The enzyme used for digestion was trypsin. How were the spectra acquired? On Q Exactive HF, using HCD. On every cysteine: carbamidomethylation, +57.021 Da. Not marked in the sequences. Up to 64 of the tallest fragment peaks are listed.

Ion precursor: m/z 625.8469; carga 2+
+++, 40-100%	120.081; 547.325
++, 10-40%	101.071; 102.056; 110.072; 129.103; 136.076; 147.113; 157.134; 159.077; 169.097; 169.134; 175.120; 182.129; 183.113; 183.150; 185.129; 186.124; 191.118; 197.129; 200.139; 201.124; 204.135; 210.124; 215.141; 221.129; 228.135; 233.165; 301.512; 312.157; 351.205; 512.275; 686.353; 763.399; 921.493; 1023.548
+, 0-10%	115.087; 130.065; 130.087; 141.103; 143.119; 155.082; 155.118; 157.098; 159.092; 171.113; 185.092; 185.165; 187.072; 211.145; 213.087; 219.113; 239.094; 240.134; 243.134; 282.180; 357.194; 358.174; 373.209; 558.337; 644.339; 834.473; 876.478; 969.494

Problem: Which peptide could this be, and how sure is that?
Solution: QVFLTDPVFGK
How sure: confident
Other candidates: none

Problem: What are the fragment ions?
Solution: 120.081 (imm(F)) | 547.325 (y5) | 200.139 (a2) | 129.103 (y1-H2O) | 351.205 (y3) | 204.135 (y2) | 763.399 (y7) | 228.135 (b2) | 210.124 (b2-H2O) | 1023.548 (y9) | 686.353 (b6-H2O) | 186.124 (y2-H2O) | 101.071 (a1) | 312.157 (internal-DPV) | 512.275 (y9++) | 147.113 (y1) | 130.087 (y1-NH3) | 644.339 (y6-H2O) | 876.478 (y8) | 358.174 (b3-NH3) | 357.194 (b3-H2O)